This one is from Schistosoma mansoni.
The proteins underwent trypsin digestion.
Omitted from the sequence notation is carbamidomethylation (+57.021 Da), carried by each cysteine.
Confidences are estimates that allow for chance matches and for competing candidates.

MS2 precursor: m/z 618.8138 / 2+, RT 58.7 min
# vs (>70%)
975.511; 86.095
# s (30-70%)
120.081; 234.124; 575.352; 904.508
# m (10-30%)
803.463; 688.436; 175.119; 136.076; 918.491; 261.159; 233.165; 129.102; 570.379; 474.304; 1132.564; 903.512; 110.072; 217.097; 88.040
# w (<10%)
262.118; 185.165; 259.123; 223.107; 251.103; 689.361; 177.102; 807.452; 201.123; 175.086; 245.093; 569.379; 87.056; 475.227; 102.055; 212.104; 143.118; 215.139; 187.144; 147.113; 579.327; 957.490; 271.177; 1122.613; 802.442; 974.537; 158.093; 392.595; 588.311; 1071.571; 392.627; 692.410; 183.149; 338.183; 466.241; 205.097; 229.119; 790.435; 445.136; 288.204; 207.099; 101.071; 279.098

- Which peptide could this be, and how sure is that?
  NFGDDITSVIR, probability 99%

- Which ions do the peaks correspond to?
  86.095 imm(L/I), 87.056 a(1), 88.040 imm(D), 120.081 imm(F), 158.093 y(1)-NH3, 175.119 y(1), 177.102 int FG-CO, 187.144 int IT-CO, 201.123 int DI-CO, 205.097 int FG, 215.139 int IT, 229.119 int DI, 234.124 a(2), 245.093 b(2)-NH3, 262.118 b(2), 271.177 y(2)-NH3, 288.204 y(2), 474.304 y(4), 575.352 y(5), 688.436 y(6), 803.463 y(7), 918.491 y(8), 975.511 y(9)
Likely co-fragmented peptide: IFAPNILQYR (2+, m/z 617.85): 261.159 b(2), 338.183 y(2), 466.241 y(3), 579.327 y(4), 692.410 y(5), 903.512 y(7), 974.537 y(8)